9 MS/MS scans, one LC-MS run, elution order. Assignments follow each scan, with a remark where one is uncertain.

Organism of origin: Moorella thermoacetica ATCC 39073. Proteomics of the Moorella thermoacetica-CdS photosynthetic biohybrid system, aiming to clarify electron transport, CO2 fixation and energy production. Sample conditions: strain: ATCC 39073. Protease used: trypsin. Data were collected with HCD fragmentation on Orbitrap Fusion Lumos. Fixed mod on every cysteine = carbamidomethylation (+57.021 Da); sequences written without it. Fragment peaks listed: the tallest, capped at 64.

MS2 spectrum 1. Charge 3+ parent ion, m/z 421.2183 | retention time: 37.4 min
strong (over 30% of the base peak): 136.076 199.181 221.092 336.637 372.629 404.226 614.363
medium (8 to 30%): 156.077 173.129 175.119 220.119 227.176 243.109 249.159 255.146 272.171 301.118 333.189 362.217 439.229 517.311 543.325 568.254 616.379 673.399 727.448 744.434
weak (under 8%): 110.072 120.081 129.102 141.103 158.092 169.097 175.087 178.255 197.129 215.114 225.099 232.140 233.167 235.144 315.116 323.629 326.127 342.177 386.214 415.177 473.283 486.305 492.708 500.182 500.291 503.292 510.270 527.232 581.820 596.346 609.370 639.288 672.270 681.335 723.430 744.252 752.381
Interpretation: MGHIELAAPVSH (90%)
Precursor mass error: +3.6 ppm
Bond coverage: 8 of 11
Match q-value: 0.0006
Specificity: one end was not made by the enzyme
Fragment matches: H immonium = 110.07, y1 = 156.08, y4 2+ = 220.12, y2-H2O = 225.10, y2 = 243.11, b3 = 326.13, y3 = 342.18, y4 = 439.23, y5 = 510.27, b5 = 568.25, b6 = 681.34, b7 = 752.38

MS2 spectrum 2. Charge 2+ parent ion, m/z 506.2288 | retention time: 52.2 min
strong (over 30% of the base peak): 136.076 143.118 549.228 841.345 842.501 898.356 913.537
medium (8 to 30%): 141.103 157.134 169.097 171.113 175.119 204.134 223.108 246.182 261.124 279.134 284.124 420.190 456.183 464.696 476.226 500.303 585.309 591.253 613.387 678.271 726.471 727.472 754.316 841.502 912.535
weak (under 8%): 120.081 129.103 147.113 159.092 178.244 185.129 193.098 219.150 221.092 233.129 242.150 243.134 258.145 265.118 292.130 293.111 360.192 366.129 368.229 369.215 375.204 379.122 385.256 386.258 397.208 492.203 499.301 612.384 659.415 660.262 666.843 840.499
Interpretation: GISYDWDR (98%)
Precursor mass error: -2.7 ppm
Bond coverage: 5 of 7
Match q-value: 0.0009
Specificity: one end was not made by the enzyme
Fragment matches: Y immonium = 136.08, a2 = 143.12, W immonium = 159.09, b2 = 171.11, y1 = 175.12, b3 = 258.15, SYD internal = 366.13, y3 = 476.23, y4 = 591.25, y5 = 754.32, y6 = 841.35

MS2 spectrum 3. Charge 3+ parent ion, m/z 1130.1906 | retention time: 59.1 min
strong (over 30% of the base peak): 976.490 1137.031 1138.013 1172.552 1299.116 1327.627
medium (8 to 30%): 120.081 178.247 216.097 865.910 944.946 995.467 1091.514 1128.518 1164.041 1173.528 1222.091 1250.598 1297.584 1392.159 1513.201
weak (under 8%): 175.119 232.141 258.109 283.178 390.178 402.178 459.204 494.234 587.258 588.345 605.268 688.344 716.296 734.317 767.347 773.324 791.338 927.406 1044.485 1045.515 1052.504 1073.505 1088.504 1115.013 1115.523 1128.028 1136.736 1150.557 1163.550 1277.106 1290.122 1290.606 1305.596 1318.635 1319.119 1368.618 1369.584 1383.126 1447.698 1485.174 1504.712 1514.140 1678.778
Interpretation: SGAFGGQEGPGVAPGETGTPEEQRN[Deamidated]EMQQITAR picked at isotope +1 (75%) or SGAFGGQEGPGVAPGETGTPEEQRNEMQ[Deamidated]QITAR picked at isotope +1 (10%)
Fragment matches, assuming the first: F immonium = 120.08, y1 = 175.12, b3 = 216.10, QE internal = 258.11, FGGQ internal = 390.18, b5-H2O = 402.18, b6-H2O = 459.20, b7-H2O = 587.26, y5 = 588.35, b7 = 605.27, y11 2+ = 688.34, b8-H2O = 716.30, b8 = 734.32, b9-H2O = 773.32, b9 = 791.34, y14 2+ = 865.91, b11-H2O = 927.41, y16 2+ = 944.95, y8 = 976.49, y17 2+ = 995.47, b12 = 1044.49, y9-H2O = 1073.51, y19 2+ = 1088.50, y9 = 1091.51, b13 = 1115.52, y20-H2O 2+ = 1128.03, y20-NH3 2+ = 1128.52, y20 2+ = 1137.03, y21-H2O 2+ = 1163.55, y21-NH3 2+ = 1164.04, y21 2+ = 1172.55, y22 2+ = 1222.09, y23 2+ = 1250.60, y24-H2O 2+ = 1290.12, y24-NH3 2+ = 1290.61, y24 2+ = 1299.12, y25-H2O 2+ = 1318.64, y25-NH3 2+ = 1319.12, y25 2+ = 1327.63, y26-H2O 2+ = 1383.13, y26 2+ = 1392.16, y12 = 1504.71, y29 2+ = 1513.20

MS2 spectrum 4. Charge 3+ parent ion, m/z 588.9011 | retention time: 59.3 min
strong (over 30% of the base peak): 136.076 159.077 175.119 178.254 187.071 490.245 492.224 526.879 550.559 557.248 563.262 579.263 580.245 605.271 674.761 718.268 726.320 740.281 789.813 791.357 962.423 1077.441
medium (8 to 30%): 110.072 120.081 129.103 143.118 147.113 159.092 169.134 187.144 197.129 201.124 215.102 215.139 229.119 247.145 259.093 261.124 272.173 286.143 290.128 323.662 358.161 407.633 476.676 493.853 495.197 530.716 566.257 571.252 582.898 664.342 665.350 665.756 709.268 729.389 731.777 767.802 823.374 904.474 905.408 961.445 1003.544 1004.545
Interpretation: DAVMTEEAGPYAGMER and a calcium ion in place of two protons (+37.947 Da), position not fixed by the fragments (90%)
Fragment matches: Y immonium = 136.08, a2 = 159.08, y1 = 175.12, b2 = 187.07, b3 = 286.14, y4 = 492.22, y14 3+ = 526.88, y15 3+ = 550.56, y5 = 563.26, prec-H2O 3+ = 582.90, y12-H2O 2+ = 665.76, y12 2+ = 674.76, y6 = 726.32, y13 2+ = 740.28, y14 2+ = 789.81, y7 = 823.37

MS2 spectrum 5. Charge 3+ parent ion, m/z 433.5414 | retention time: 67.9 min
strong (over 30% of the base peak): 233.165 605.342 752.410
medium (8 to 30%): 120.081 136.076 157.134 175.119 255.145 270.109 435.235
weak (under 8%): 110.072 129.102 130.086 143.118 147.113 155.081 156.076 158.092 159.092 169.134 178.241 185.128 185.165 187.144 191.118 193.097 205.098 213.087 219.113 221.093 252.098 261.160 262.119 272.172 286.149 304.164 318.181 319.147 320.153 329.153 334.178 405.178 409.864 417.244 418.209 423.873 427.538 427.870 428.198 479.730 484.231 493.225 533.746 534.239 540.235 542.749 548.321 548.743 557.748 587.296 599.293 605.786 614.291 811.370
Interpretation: no confident match

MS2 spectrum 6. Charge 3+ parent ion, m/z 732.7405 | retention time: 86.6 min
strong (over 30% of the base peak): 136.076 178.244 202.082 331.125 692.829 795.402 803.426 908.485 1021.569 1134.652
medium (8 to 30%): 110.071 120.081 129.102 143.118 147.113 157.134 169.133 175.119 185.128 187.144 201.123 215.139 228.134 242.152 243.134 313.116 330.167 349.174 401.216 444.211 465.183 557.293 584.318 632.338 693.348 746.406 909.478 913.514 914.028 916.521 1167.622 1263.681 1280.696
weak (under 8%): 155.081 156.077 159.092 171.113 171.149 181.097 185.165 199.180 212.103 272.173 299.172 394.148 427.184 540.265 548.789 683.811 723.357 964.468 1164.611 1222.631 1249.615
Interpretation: ALADPERPFVAIIGGAK[Acetyl]VSDK (40%)
Fragment matches: F immonium = 120.08, y1-H2O = 129.10, K(ac) immonium = 143.12, y1 = 147.11, a2 = 157.13, b2 = 185.13, IGG internal = 228.13, GAK[Acetyl] internal = 299.17, y3 = 349.17, b10 2+ = 548.79, b11 2+ = 584.32, b12-NH3 2+ = 632.34, y7 = 746.41, y8 = 803.43, y17 2+ = 913.51, y9 = 916.52, b11 = 1167.62, b12-NH3 = 1263.68, b12 = 1280.70

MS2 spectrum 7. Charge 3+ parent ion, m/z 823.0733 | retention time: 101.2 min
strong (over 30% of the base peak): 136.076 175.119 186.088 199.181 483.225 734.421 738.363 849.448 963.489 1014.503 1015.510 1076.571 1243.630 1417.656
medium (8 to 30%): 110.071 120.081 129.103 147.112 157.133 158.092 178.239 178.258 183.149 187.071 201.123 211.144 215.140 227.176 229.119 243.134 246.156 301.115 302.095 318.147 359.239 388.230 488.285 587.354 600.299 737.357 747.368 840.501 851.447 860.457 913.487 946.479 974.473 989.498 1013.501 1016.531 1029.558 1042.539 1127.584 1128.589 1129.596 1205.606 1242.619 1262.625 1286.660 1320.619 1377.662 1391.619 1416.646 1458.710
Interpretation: KLDQDFLETN[Deamidated]GEINDFVEIAR (90%)
Precursor mass error: +2.7 ppm
Bond coverage: 16 of 20
Fragment matches: F immonium = 120.08, y1-NH3 = 158.09, y1 = 175.12, y2 = 246.16, y3 = 359.24, y4 = 488.29, y5 = 587.35, b5 = 600.30, y6 = 734.42, b6 = 747.37, y7 = 849.45, b7 = 860.46, y8-NH3 = 946.48, y8 = 963.49, b8 = 989.50, y9 = 1076.57, y10 = 1205.61, y11 = 1262.63, y12 = 1377.66, b12 = 1391.62

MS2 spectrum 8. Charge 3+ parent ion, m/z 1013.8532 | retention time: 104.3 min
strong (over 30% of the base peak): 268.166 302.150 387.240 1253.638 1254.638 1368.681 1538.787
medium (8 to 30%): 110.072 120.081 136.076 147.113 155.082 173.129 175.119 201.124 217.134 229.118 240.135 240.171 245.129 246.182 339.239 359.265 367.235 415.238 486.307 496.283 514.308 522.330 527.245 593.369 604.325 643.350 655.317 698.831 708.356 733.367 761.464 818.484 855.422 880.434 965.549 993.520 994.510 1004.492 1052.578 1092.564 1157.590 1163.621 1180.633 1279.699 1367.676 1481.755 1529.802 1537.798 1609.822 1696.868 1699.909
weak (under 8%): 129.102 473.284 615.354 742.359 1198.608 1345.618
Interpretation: FPGLVEPDPSYHGLSYVQSFGPAAYIVK picked at isotope +1 (99%)
Bond coverage: 20 of 27
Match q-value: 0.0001
Fragment matches: H immonium = 110.07, F immonium = 120.08, y1-H2O = 129.10, Y immonium = 136.08, y1 = 147.11, a2 = 217.13, PAA internal = 240.14, b2 = 245.13, y2 = 246.18, PGL internal = 268.17, b3 = 302.15, y3 = 359.27, PGLV internal = 367.24, a4 = 387.24, b4 = 415.24, a5 = 486.31, b5 = 514.31, y4 = 522.33, y5 = 593.37, a6 = 615.35, b6 = 643.35, PSYHGL internal = 655.32, b13 2+ = 698.83, y7 = 761.46, y8 = 818.48, b8 = 855.42, b16 2+ = 880.43, y9 = 965.55, y10 = 1052.58, y20 2+ = 1092.56, y11-NH3 = 1163.62, y11 = 1180.63, y22 2+ = 1198.61, y12 = 1279.70, y14 = 1529.80, y16 = 1699.91

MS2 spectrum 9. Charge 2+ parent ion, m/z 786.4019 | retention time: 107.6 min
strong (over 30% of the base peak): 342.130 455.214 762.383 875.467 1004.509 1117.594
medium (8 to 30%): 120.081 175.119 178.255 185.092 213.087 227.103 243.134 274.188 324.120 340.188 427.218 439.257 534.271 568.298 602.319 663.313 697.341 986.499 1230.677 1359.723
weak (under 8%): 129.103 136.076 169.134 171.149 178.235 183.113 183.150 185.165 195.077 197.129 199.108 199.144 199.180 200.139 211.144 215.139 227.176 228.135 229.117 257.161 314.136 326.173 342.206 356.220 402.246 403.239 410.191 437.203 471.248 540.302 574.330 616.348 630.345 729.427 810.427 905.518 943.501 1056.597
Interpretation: DPELLELVEMEVR (99%)
Precursor mass error: -1.3 ppm
Bond coverage: 10 of 12
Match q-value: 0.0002
Specificity: one end was not made by the enzyme
Fragment matches: y1 = 175.12, a2 = 185.09, b2-H2O = 195.08, PE-CO internal = 199.11, LL-CO internal = 199.18, b2 = 213.09, EL-CO internal = 215.14, PE internal = 227.10, LL internal = 227.18, VE internal = 229.12, EL internal = 243.13, y2-NH3 = 257.16, y2 = 274.19, a3 = 314.14, b3-H2O = 324.12, PEL internal = 340.19, b3 = 342.13, ELL internal = 356.22, a4 = 427.22, b4-H2O = 437.20, b4 = 455.21, ELVE internal = 471.25, y4 = 534.27, a5 = 540.30, b5 = 568.30, y5 = 663.31, b6 = 697.34, y6 = 762.38, b7 = 810.43, y7 = 875.47, y8-H2O = 986.50, y8 = 1004.51, y9 = 1117.59, y10 = 1230.68, y11 = 1359.72